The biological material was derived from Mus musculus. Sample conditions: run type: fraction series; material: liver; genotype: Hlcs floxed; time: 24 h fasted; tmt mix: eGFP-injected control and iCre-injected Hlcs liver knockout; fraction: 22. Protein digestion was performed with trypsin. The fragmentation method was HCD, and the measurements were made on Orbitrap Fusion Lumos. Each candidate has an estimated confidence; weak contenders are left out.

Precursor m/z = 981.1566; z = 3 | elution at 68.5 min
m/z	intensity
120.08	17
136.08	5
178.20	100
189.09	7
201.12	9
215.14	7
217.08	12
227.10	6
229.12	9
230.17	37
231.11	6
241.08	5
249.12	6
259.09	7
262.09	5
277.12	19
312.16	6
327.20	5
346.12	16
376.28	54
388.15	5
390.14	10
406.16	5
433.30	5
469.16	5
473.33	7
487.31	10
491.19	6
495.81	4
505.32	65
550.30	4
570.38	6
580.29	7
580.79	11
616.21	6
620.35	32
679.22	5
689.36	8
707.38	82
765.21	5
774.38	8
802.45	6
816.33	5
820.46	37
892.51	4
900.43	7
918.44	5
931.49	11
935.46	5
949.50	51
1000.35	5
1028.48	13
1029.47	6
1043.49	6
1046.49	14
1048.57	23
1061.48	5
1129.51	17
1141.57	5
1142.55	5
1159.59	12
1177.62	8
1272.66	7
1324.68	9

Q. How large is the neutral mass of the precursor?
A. That works out to 2940.448 Da: (m/z − 1.00728) × 3.

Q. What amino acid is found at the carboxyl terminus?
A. K, that is, lysine.

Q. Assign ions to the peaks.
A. 376.28 y1, 505.32 y2, 620.35 y3, 707.38 y4, 820.46 y5, 949.50 y6, 1048.57 y7, 1177.62 y8, 1324.68 y9, 327.20 b3, 774.38 b7, 918.44 b9, 1046.49 b10, 1159.59 b11, 1272.66 b12, 487.31 y2-H2O, 689.36 y4-H2O, 802.45 y5-H2O, 931.49 y6-H2O, 580.79 y8-NH3++, 900.43 b9-H2O, 1028.48 b10-H2O, 1029.47 b10-NH3, 1141.57 b11-H2O, 1142.55 b11-NH3, 189.09 int SE-CO, 201.12 int LS, 217.08 int SE, 229.12 int EV, 241.08 int EE-H2O, 249.12 int EF-CO, 259.09 int EE, 262.09 int NM[+15.9949], 277.12 int EF, 346.12 int SEE, 388.15 int EEF-H2O, 390.14 int NM[+15.9949]Q, 406.16 int EEF, 491.19 int NM[+15.9949]QT, 120.08 immonium F, 230.17 intact tag

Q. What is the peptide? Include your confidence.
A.
1) LVNM[+15.9949]QTAGSQILSEEFEVELSDEK[+229.1629] (confidence 0.99)

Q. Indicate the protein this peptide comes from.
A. Phosphatidylcholine translocator ABCB4 (Abcb4, P21440), residues 624 to 647.

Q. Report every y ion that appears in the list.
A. y1, y2, y3, y4, y5, y6, y7, y8 and y9.